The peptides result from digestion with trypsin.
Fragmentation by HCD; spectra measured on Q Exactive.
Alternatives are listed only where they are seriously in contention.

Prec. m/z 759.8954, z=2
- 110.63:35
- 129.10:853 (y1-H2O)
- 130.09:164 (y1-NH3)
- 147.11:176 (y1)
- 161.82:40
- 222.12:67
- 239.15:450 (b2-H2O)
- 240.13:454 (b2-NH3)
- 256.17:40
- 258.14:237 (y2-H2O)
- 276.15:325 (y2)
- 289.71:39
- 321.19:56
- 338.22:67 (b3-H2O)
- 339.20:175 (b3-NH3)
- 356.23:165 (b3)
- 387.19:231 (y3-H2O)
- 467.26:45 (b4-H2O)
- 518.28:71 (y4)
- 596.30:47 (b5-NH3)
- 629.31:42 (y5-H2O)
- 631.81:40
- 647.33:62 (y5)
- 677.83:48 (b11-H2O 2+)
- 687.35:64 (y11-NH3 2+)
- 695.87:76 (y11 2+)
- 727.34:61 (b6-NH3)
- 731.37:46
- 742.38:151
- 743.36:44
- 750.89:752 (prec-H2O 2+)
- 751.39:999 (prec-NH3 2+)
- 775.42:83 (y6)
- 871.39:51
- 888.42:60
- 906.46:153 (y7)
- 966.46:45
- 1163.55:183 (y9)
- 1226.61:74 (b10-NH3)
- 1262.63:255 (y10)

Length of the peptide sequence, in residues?
It has 12 residues.

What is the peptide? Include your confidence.
QKVEQMKEIEEK (firm)